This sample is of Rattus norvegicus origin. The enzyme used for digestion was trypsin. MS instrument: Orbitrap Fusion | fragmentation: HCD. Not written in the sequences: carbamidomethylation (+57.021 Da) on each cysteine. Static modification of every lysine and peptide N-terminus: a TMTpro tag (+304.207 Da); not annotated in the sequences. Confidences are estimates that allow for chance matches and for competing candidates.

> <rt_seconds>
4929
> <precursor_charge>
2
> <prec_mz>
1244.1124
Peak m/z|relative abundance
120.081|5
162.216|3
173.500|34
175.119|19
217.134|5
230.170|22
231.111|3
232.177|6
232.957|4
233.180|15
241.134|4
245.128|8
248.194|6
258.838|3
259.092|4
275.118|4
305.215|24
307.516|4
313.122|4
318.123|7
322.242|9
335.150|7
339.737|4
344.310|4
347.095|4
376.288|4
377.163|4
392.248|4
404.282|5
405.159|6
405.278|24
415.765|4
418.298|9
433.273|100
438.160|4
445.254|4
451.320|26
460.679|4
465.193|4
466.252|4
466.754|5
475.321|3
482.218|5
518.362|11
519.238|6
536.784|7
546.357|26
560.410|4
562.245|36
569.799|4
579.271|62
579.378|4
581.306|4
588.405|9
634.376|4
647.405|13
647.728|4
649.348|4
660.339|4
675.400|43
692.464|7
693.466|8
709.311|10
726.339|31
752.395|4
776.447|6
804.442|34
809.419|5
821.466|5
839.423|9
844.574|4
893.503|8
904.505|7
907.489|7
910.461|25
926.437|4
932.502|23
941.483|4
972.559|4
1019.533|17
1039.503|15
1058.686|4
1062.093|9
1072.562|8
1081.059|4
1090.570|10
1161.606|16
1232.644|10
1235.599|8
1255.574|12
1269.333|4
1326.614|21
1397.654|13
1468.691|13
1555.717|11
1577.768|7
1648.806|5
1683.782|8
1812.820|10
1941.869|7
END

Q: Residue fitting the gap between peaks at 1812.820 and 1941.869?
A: The gap equals 129.049 and corresponds to glutamate (E), which has a residue mass of 129.043.

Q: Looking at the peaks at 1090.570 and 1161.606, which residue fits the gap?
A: The separation is 71.036, consistent with alanine (A) at residue mass 71.037.

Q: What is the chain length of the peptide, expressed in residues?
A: The peptide has 19 residues.

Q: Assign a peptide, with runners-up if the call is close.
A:
1. QLEEQSAAASEEALFPFCR (prob. 99%)

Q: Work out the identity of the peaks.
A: 433.273 (b1), 579.271 (y4), 675.400 (b3), 562.245 (y4-NH3), 804.442 (b4), 726.339 (y5), 546.357 (b2), 910.461 (y7), 405.278 (a1), 305.215 (whole tag), 932.502 (b5), 1326.614 (y11), 175.119 (y1), 1019.533 (b6), 1161.606 (b8), 1039.503 (y8), 1468.691 (y13), 647.405 (a3), 1397.654 (y12), 1255.574 (y10), 518.362 (a2), 1555.717 (y14), 1232.644 (b9), 1090.570 (b7), 1812.820 (y16), 709.311 (y5-NH3), 839.423 (y6), 1235.599 (parent-NH3²⁺), 245.128 (int FP), 1683.782 (y15), 1072.562 (b7-H2O), 1941.869 (y17), 318.123 (y2-NH3), 335.150 (y2), 904.505 (a5), 1577.768 (b12), 405.159 (int PFC), 776.447 (a4), 1648.806 (b13), 120.081 (F immonium), 482.218 (y3), 217.134 (int FP-CO), 465.193 (y3-NH3), 259.092 (int EE)

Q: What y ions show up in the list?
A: y1, y2, y3, y4, y5, y6, y7, y8, y10, y11, y12, y13, y14, y15, y16 and y17.

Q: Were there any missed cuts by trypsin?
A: Zero missed sites.